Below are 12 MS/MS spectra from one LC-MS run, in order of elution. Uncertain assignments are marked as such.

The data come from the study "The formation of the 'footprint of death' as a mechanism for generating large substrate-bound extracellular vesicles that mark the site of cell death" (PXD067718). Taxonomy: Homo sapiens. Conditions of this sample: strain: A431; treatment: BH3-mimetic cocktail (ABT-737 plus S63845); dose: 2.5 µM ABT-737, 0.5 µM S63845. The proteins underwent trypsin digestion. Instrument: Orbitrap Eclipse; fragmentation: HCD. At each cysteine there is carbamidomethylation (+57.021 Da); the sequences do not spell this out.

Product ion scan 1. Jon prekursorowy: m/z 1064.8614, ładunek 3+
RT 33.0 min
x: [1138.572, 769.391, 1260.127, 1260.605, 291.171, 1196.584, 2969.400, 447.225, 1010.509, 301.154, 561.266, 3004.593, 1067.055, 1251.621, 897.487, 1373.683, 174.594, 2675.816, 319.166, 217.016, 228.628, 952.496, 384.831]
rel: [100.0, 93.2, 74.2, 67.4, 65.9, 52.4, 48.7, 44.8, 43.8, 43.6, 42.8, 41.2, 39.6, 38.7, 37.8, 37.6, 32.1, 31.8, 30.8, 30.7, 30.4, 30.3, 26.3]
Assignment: (+42.01)-IYQNIQDGSLDLNAAESGVQHKPSAPQGGR
Estimated confidence: 0.35
Could also be: anything else (0.65)
What each peak is: y8 (769.391), y9 (897.487), y19(2+) (952.496), y23(2+) (1138.572), y25(2+) (1260.127), y27(2+) (1373.683), b2 (319.166), b3 (447.225), b4 (561.266), y25-17(2+) (1251.621), b2-18 (301.154), a2 (291.171)

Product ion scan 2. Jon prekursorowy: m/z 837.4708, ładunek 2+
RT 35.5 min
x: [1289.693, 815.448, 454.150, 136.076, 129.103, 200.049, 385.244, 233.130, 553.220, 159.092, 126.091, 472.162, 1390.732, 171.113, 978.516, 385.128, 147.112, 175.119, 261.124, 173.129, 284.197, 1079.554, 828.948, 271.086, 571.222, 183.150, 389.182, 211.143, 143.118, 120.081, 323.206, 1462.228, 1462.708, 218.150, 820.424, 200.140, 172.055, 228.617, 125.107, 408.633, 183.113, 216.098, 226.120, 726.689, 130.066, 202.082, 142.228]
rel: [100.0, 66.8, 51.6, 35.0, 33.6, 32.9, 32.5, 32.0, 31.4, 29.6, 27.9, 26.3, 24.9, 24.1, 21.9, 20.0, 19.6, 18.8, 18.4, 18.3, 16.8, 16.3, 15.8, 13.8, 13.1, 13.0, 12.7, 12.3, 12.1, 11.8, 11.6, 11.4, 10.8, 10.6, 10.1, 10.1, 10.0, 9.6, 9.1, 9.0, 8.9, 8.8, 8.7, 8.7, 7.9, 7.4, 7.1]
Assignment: (+42.01)-KLTPITYPQGLAMAK
Estimated confidence: 0.55
Could also be: K(+42.01)LTPITYPQGLAMAK (0.35)
Positional isomers that this scan does not fully resolve.
Taxon: Homo sapiens
What each peak is (best match): y1 (147.112), y2 (218.150), y8 (815.448), y9 (978.516), y10 (1079.554), y12 (1289.693), y13 (1390.732), b1 (171.113), b2 (284.197), b3 (385.244), y1-18 (129.103), y2-18 (200.140), a1 (143.118), p-17(2+) (828.948), internal-PI-28 (183.150), internal-PI (211.143), internal-PQ (226.120), internal-YP-28 (233.130), internal-YP (261.124), internal-YPQ (389.182), imm. Y (136.076)

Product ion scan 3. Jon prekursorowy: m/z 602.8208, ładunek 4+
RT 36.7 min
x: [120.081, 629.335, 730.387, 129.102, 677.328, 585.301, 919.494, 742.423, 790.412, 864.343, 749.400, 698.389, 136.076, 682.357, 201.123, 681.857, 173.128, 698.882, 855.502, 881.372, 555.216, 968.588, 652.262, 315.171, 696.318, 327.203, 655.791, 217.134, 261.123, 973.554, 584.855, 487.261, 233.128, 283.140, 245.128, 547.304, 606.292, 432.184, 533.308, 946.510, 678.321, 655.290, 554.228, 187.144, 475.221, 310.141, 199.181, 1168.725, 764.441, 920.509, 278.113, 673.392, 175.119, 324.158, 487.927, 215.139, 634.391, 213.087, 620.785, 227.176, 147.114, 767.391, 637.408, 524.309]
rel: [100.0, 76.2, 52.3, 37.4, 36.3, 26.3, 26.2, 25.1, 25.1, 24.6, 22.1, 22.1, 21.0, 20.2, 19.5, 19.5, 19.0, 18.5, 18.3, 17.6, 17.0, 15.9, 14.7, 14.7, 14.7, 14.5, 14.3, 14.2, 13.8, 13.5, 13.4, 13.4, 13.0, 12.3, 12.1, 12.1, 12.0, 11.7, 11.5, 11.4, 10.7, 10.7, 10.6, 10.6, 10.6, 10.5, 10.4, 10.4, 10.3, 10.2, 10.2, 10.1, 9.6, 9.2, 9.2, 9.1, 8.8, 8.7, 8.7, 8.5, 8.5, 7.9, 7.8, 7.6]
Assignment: QN(+0.98)GRDPPDPYVSLLLLPDKNR
Estimated confidence: 0.90
Modified residues: deamidation on N2
Matched intensity: 34%
Backbone bonds with an ion: 8 of 20
Taxon: Homo sapiens
Order not shown by the fragments: Q1-D8, P9-Y10, S12-L13, P17-N20
What each peak is: y1 (175.119), y5 (629.335), y5(2+) (315.171), y6 (742.423), y7 (855.502), y8 (968.588), y10(2+) (584.855), y11(2+) (634.391), y13(2+) (764.441), b8 (881.372), b11(2+) (620.785), b5-18 (554.228), b5-17 (555.216), b5-17(2+) (278.113), b6-17 (652.262), b8-17 (864.343), b8-18(2+) (432.184), b12-18(2+) (655.290), b12-17(2+) (655.791), internal-DPP (310.141), internal-DPYV (475.221), internal-PYVSLL (673.392), imm. Y (136.076)

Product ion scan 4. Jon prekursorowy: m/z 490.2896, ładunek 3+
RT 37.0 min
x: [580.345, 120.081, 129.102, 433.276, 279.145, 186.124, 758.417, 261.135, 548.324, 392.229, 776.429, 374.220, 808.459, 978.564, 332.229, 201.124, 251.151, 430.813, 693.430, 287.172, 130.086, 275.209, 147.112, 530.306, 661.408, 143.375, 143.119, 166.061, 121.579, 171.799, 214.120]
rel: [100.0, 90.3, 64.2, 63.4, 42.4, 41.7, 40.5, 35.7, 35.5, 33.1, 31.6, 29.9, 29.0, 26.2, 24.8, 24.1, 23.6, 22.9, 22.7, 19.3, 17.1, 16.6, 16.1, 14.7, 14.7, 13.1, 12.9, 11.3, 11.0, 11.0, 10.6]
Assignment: (+42.01)-VHLVGIDIFTGKK
Estimated confidence: 0.90
Modified residues: acetylation on the N-terminus
Matched intensity: 88%
Backbone bonds with an ion: 11 of 12
Order not shown by the fragments: V1-H2
What each peak is: y1 (147.112), y2 (275.209), y3 (332.229), y4 (433.276), y5 (580.345), y6 (693.430), y7 (808.459), y9 (978.564), b2 (279.145), b3 (392.229), b5 (548.324), b6 (661.408), b7 (776.429), y1-18 (129.102), y1-17 (130.086), b2-18 (261.135), b3-18 (374.220), b5-18 (530.306), b7-18 (758.417), a2 (251.151), internal-GK (186.124), internal-TGK (287.172), imm. F (120.081)

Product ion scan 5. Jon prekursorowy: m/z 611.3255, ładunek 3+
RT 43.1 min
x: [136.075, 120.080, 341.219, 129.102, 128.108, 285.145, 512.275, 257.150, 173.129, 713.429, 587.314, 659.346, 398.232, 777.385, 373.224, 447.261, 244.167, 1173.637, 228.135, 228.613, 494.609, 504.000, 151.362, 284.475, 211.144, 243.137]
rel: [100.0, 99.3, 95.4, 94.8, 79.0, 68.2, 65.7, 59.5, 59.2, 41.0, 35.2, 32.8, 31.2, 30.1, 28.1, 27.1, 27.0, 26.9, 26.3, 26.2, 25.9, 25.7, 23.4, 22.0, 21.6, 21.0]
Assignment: (+42.01)-IEINFPAEYPFKPPK
Estimated confidence: 0.90
Modified residues: acetylation on the N-terminus
Matched intensity: 78%
Backbone bonds with an ion: 7 of 14
Taxon: Homo sapiens
Order not shown by the fragments: I1-E2, P6-Y9, P10-K12, P14-K15
What each peak is: y2 (244.167), y3 (341.219), y6 (713.429), y10 (1173.637), y10(2+) (587.314), b2 (285.145), b3 (398.232), b4 (512.275), b5 (659.346), y1-18 (129.102), a1 (128.108), a2 (257.150), internal-IN (228.135), internal-EI (243.137), internal-PFK (373.224), imm. F (120.080), imm. Y (136.075)

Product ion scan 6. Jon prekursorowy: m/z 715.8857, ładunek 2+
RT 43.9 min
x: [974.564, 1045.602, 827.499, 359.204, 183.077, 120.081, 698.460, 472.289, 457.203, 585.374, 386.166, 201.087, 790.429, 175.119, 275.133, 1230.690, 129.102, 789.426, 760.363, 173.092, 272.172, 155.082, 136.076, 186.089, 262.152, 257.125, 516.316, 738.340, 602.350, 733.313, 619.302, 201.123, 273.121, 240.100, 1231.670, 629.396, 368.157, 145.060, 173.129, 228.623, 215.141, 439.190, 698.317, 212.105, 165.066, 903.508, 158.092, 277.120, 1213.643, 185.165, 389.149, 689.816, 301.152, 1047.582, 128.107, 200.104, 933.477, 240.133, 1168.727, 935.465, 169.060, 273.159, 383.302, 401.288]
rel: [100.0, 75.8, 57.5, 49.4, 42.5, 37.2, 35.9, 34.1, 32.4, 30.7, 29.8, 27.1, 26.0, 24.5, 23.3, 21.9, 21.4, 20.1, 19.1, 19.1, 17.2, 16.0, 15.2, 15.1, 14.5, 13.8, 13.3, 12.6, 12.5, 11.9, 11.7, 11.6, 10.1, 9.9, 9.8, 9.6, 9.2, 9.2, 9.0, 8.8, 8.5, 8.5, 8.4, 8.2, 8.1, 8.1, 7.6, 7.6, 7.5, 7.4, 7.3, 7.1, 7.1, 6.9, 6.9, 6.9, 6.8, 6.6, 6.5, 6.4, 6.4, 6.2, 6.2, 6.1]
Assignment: (+42.01)-ASGQAFELILSPR
Estimated confidence: 0.80
Could also be: anything else (0.20)
What each peak is: y1 (175.119), y2 (272.172), y3 (359.204), y4 (472.289), y5 (585.374), y6 (698.460), y7 (827.499), y8 (974.564), y9 (1045.602), y11 (1230.690), b2 (201.087), b4 (386.166), b5 (457.203), b7 (733.313), y1-17 (158.092), y11-17 (1213.643), b2-18 (183.077), b3-18 (240.100), b4-18 (368.157), b5-18 (439.190), a2 (173.092), internal-SG (145.060), internal-LS-28 (173.129), internal-GQ (186.089), internal-QA (200.104), internal-LS (201.123), internal-GQA (257.125), internal-SGQ (273.121), internal-FE (277.120), imm. F (120.081)

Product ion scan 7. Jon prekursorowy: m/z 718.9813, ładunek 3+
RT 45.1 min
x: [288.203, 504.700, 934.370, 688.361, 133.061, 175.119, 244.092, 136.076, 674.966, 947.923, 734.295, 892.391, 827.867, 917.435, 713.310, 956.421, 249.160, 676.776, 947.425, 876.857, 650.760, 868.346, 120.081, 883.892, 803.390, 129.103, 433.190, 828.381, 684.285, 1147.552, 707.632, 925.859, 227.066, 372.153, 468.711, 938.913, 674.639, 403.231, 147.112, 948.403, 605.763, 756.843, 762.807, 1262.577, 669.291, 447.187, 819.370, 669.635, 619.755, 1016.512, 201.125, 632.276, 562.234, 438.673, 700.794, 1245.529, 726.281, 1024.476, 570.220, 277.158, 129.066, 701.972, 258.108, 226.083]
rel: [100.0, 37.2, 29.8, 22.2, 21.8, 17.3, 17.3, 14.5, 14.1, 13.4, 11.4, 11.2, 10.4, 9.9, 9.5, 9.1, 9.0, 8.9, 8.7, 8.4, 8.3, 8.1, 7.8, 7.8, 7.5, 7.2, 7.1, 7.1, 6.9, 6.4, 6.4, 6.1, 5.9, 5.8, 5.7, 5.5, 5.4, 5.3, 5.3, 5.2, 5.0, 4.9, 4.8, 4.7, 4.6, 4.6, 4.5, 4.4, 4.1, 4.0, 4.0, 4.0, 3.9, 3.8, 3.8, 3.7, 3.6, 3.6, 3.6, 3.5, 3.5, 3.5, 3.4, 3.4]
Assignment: DQQEAALVDMVNDGVEDLR with a calcium ion in place of two protons (+37.947 Da); the site is not settled
Estimated confidence: 0.90
Taxon: Homo sapiens
What each peak is: y1 (175.119), y2 (288.203), y3 (403.231), y6 (688.361), y7 (803.390), y8 (917.435), y9 (1016.512), y10 (1147.552), y11(2+) (650.760), y13(2+) (756.843), y15(2+) (827.867), y16(2+) (892.391), y17(2+) (956.421), b2 (244.092), b3 (372.153), y15-17(2+) (819.370), y16-17(2+) (883.892), y17-18(2+) (947.425), y17-17(2+) (947.923), b2-18 (226.083), b2-17 (227.066), p-17(3+) (713.310), internal-QE (258.108)

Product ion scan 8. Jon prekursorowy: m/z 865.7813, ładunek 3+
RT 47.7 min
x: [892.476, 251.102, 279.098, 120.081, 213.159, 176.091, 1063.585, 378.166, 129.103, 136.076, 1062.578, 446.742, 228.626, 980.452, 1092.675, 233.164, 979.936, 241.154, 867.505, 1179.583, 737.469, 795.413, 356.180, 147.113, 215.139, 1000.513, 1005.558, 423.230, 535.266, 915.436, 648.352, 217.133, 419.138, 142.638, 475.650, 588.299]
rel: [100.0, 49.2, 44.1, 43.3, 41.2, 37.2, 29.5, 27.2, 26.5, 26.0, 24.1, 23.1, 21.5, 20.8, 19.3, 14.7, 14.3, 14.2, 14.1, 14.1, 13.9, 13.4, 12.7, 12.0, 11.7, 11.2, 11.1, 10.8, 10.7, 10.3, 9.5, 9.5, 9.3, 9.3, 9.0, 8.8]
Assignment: (+42.01)-VVDNTTAKEFADSLGIPFLETSAK
Estimated confidence: 0.40
Could also be: anything else (0.60)
What each peak is: y1 (147.113), y5 (535.266), y6 (648.352), y7 (795.413), y8 (892.476), y8(2+) (446.742), y9 (1005.558), y10 (1062.578), b2 (241.154), b3 (356.180), y1-18 (129.103), a2 (213.159), internal-PFLET (588.299), imm. F (120.081), y10+i (1063.585)

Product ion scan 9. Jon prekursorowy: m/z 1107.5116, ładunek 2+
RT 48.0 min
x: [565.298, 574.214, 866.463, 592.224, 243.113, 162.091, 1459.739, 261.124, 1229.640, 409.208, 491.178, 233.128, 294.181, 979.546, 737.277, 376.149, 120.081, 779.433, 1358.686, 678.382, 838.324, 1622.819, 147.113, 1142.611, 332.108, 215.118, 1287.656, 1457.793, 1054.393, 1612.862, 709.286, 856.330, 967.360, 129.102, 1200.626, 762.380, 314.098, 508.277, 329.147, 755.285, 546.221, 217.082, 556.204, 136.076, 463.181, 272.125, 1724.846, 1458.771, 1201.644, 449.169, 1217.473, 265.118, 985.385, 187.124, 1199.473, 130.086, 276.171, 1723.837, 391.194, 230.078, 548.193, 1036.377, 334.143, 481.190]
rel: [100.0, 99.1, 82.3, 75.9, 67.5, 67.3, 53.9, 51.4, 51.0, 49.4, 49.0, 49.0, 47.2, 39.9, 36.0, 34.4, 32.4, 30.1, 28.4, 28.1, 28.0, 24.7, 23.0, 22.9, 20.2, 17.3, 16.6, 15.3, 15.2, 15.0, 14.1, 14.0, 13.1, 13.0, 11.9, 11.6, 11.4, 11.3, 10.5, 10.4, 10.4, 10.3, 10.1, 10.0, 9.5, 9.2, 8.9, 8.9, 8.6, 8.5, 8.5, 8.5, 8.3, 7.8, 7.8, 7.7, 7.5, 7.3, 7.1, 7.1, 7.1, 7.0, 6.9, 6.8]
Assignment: (+42.01)-FADDTYTESYISTIGVDFK
Estimated confidence: 0.80
Could also be: anything else (0.20)
What each peak is: y1 (147.113), y2 (294.181), y3 (409.208), y4 (508.277), y5 (565.298), y6 (678.382), y7 (779.433), y8 (866.463), y9 (979.546), y10 (1142.611), y11 (1229.640), y12 (1358.686), y13 (1459.739), y15 (1723.837), b2 (261.124), b3 (376.149), b4 (491.178), b5 (592.224), b6 (755.285), b7 (856.330), b8 (985.385), y1-18 (129.102), y1-17 (130.086), y2-18 (276.171), y3-18 (391.194), b2-18 (243.113), b5-18 (574.214), b6-18 (737.277), b7-18 (838.324), b8-18 (967.360), b9-18 (1054.393), b10-18 (1217.473), a1 (162.091), a2 (233.128), a4 (463.181), internal-DT (217.082), internal-TY (265.118), internal-GVD (272.125), internal-DDT-18 (314.098), internal-DDT (332.108), internal-DTYT (481.190), imm. F (120.081), imm. Y (136.076), y15+i (1724.846)

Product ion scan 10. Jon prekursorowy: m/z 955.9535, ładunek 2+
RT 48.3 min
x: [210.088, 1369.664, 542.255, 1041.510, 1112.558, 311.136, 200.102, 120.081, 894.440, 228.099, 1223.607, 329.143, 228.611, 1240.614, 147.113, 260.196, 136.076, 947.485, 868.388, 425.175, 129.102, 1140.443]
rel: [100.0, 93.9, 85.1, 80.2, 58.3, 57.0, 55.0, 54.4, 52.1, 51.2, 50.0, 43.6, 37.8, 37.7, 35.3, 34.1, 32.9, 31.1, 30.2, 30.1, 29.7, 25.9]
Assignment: (+42.01)-NATNVEQAFMTMAAEIK
Estimated confidence: 0.85
Could also be: anything else (0.15)
Modified residues: acetylation on the N-terminus
Matched intensity: 81%
Backbone bonds with an ion: 9 of 16
Order not shown by the fragments: N1-A2, N4-V5, M10-E15
What each peak is: y1 (147.113), y2 (260.196), y8 (894.440), y9 (1041.510), y10 (1112.558), y11 (1240.614), y12 (1369.664), b2 (228.099), b3 (329.143), b5 (542.255), y1-18 (129.102), b2-18 (210.088), b3-18 (311.136), b4-18 (425.175), a2 (200.102), imm. F (120.081)

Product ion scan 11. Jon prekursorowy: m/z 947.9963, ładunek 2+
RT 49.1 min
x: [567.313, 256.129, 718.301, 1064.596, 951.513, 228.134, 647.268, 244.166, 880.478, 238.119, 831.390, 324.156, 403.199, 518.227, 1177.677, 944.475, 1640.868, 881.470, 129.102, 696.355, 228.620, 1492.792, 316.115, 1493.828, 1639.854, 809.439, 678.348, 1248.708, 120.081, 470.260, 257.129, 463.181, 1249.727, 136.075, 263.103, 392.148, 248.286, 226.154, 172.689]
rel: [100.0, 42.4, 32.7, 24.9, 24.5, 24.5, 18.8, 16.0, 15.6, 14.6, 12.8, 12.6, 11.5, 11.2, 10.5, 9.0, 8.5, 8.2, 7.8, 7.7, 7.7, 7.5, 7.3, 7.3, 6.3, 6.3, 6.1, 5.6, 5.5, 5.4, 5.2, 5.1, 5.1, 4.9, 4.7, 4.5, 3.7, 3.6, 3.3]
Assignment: (+42.01)-NVFDEAILAALEPPEPK
Estimated confidence: 0.90
Modified residues: acetylation on the N-terminus
Matched intensity: 91%
Backbone bonds with an ion: 13 of 16
Taxon: Homo sapiens
Order not shown by the fragments: N1-V2, P14-E15, P16-K17
What each peak is: y2 (244.166), y4 (470.260), y5 (567.313), y6 (696.355), y7 (809.439), y8 (880.478), y9 (951.513), y10 (1064.596), y11 (1177.677), y12 (1248.708), y14 (1492.792), y15 (1639.854), b2 (256.129), b3 (403.199), b4 (518.227), b5 (647.268), b6 (718.301), b7 (831.390), b8 (944.475), y1-18 (129.102), y2-18 (226.154), y6-18 (678.348), b2-18 (238.119), a2 (228.134), internal-FD (263.103), internal-DEA (316.115), internal-EPP (324.156), internal-FDE (392.148), internal-FDEA (463.181), imm. F (120.081), y15+i (1640.868)

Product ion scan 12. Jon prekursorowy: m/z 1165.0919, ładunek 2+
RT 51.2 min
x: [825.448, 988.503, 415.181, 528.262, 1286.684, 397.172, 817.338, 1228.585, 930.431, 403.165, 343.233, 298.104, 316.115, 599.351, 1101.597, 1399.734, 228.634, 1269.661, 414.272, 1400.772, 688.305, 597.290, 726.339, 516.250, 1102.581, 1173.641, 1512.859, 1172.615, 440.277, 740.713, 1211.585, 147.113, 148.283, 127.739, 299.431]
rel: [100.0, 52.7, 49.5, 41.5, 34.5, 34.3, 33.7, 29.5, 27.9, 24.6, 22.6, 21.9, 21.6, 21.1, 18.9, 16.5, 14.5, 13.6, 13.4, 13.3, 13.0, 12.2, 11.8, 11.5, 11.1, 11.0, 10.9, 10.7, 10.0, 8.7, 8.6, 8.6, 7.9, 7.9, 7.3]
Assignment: (+42.01)-DGTVLCELINALYPEGQAPVK
Estimated confidence: 0.90
Modified residues: acetylation on the N-terminus
Matched intensity: 85%
Backbone bonds with an ion: 15 of 20
Taxon: Homo sapiens
Order not shown by the fragments: D1-T3, P14-E15, G16-Q17, P19-V20
What each peak is: y1 (147.113), y3 (343.233), y4 (414.272), y6 (599.351), y8 (825.448), y9 (988.503), y10 (1101.597), y11 (1172.615), y12 (1286.684), y13 (1399.734), y14 (1512.859), b3 (316.115), b4 (415.181), b5 (528.262), b6 (688.305), b7 (817.338), b8 (930.431), b11 (1228.585), y12-17 (1269.661), b3-18 (298.104), b4-18 (397.172), b11-17 (1211.585), internal-LCE (403.165), internal-LCEL (516.250)